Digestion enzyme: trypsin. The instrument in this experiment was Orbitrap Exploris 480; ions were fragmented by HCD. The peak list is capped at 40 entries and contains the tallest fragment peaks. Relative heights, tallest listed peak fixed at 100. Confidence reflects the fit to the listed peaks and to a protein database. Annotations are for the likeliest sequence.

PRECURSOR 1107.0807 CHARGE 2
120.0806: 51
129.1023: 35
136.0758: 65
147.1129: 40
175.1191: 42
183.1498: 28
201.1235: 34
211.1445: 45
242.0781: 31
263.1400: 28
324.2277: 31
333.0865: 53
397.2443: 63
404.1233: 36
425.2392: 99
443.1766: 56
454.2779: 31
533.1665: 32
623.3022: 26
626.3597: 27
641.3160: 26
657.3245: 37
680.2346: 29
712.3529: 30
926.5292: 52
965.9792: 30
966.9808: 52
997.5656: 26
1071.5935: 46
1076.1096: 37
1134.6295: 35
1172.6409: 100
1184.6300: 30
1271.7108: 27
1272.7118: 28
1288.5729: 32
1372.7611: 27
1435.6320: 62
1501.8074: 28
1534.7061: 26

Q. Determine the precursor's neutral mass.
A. That works out to 2212.147 Da: (m/z − 1.00728) × 2.

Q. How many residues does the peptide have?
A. Residues: 21.

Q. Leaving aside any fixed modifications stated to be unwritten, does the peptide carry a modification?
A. Yes, the peptide carries cyclisation to pyroglutamate on the N-terminus.

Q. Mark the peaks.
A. {"y1+ +K": 147.1129, "y4+ +HGI": 454.2779, "y6+ +TA": 626.3597, "y10+": 1071.5935, "y11+ +T": 1172.6409, "y12+ +V": 1271.7108, "y13+ +T": 1372.7611, "y14+ +E": 1501.8074, "b4+": 425.2392, "b6+ +SE": 641.3160, "b7+ +A": 712.3529, "y1-H2O+": 129.1023, "b6-H2O+": 623.3022, "a4+": 397.2443, "Imm-F": 120.0806, "y12+ 13C": 1272.7118}

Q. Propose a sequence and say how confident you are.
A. (pyro)-QSIISEAETVTGQLFTAHGIK
Confidence: 0.99

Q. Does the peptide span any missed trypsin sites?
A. Zero.

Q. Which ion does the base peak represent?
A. The ion y11+ gives the peak at m/z 1172.6409; it corresponds to the last 11 residues (TGQLFTAHGIK), charge 1+.

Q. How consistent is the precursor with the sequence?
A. The calculated m/z equals 1107.0761; accordingly, the error equals +4.2 ppm.

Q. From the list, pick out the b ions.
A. b4, b6 and b7.